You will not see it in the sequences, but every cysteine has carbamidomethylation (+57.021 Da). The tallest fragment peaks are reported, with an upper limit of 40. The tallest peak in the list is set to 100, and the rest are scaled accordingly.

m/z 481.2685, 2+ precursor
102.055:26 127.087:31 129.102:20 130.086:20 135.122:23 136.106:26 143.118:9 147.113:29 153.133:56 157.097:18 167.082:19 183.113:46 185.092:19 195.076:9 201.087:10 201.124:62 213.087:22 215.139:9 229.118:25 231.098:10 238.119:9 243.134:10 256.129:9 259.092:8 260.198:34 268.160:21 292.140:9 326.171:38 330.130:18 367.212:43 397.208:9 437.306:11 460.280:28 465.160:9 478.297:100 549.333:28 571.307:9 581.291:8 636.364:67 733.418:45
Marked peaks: 135.122 y1-H2O, 136.106 y1-NH3, 153.133 y1, 157.097 internal PS-CO, 167.082 internal PS-H2O, 185.092 internal PS, 201.124 a2, 213.087 internal DP, 229.118 b2, 238.119 internal PSA-H2O, 256.129 internal PSA, 268.160 y2, 326.171 b3, 367.212 y7(2+), 397.208 internal APLD, 478.297 y4, 549.333 y5, 581.291 b6, 636.364 y6, 733.418 y7
Best match: IDPSAPLDK[Label:13C(6)]
Probability: 0.99
Modifications: a heavy SILAC label on K9 | Monoisotopic mass: 960.5223 Da | Cleavages seen: 7 of 8 | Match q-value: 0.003 | Protein: Alcohol dehydrogenase class-3 (Adh5, P28474) | Position in protein: 160-168 | Taxon: Mus musculus | Neutral mass: 960.522 Da | Order not fixed by the main ion series: I1-D2

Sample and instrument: The biological source of the sample is Mus musculus. Experimental condition: treatment: germ-free. Protease for the digest: trypsin. MS2 fragmentation method: HCD.